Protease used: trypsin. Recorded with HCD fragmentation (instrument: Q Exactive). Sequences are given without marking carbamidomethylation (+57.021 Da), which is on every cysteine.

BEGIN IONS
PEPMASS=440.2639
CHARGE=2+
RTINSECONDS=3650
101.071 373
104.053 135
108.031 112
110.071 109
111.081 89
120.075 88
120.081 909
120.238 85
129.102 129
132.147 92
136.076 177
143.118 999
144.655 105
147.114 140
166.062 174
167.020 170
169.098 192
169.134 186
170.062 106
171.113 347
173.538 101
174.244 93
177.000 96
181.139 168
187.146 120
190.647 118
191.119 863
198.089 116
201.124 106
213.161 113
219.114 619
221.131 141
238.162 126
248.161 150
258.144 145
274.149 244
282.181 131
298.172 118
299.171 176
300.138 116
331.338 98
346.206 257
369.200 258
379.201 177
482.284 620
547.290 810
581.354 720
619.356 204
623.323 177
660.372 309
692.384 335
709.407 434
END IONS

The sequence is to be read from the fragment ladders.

Converting the precursor at m/z 440.2639 (2+) to neutral mass gives 878.513 Da.

y series, C-terminal residue first, counted from water plus a proton (19.018):
y1 181.139: +162.121 = R(+6.02)
y2 238.162: +57.023 = G
y3 369.200: +131.038 = M
y4 482.284: +113.084 = L/I
y5 581.354: +99.070 = V
y6 709.407: +128.053 = Q
Last y ion to whole peptide (MH+): 170.11 = tentatively A + V, or G + L/I, order unknown

b fragments, read from the N-terminus, starting with one proton (1.007):
b2 171.113: +170.106 = tentatively A + V, or G + L/I, order unknown
b3 299.171: +128.058 = Q

What the steps support is <170.106>QVLMGR(+6); they leave the rest open. Each L may be isoleucine.

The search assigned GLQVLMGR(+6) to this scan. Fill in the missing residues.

GL weighs 170.106, for the gap of 170.106.
The peptide's calculated mass is 878.510 Da.

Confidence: confident, 99%
Identified fragments: 181.139 = y(1), 238.162 = y(2), 369.200 = y(3), 482.284 = y(4), 581.354 = y(5), 709.407 = y(6), 171.113 = b(2), 299.171 = b(3), 221.131 = y(2)-NH3, 692.384 = y(6)-NH3, 143.118 = a(2), 101.071 = Imm-Q, 104.053 = Imm-M